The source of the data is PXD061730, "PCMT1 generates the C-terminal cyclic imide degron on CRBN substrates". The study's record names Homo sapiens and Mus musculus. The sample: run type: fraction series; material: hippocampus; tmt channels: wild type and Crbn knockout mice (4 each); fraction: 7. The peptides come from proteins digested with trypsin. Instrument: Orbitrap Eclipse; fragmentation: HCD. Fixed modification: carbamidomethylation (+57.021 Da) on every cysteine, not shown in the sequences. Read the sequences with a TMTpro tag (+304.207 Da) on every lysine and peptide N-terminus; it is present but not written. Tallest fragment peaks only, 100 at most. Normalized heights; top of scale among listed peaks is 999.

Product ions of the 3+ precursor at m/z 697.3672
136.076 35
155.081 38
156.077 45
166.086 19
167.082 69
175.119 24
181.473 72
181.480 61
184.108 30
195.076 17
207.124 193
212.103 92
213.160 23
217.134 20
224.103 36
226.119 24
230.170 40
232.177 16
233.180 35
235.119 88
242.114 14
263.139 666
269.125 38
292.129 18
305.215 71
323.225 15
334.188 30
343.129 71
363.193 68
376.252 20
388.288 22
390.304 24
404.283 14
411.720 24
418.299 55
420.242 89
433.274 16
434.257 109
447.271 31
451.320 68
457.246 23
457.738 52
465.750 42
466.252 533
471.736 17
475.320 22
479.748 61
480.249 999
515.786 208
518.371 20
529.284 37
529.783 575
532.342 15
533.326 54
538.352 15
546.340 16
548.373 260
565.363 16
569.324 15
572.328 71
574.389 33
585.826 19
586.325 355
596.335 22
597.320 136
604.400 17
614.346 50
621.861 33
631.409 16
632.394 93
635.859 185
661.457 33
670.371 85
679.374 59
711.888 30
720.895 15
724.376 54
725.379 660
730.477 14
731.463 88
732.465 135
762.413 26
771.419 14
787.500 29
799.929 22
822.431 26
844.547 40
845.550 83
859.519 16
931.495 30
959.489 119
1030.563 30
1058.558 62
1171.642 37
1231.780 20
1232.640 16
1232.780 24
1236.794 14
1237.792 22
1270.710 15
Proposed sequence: EYQPHVIVSTTGPNPF (confidence 0.99)
Theoretical neutral mass: 2089.0805 Da | Cleavages seen: 11 of 15 | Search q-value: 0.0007 | Measured neutral mass: 2089.080 Da | Cleavage: one end was not made by the enzyme
Assigned peaks:
136.076 → imm Y
155.081 → internal GP
166.086 → y1
184.108 → internal PN-CO
207.124 → internal PH-CO
212.103 → internal PN
213.160 → internal VI
226.119 → internal QP
235.119 → internal PH
263.139 → y2
269.125 → internal GPN
292.129 → internal YQ
305.215 → intact tag
334.188 → internal PHV
434.257 → b1
447.271 → internal PHVI
471.736 → b5-NH3²⁺
480.249 → b5²⁺
529.783 → b6²⁺
546.340 → internal PHVIV
569.324 → a2
586.325 → b7²⁺
597.320 → b2
635.859 → b8²⁺
670.371 → b9-H2O²⁺
679.374 → b9²⁺
720.895 → b10-H2O²⁺
725.379 → b3
771.419 → b11-H2O²⁺
799.929 → b12-H2O²⁺
822.431 → b4
931.495 → a5
959.489 → b5
1030.563 → a6
1058.558 → b6
1171.642 → b7
1270.710 → b8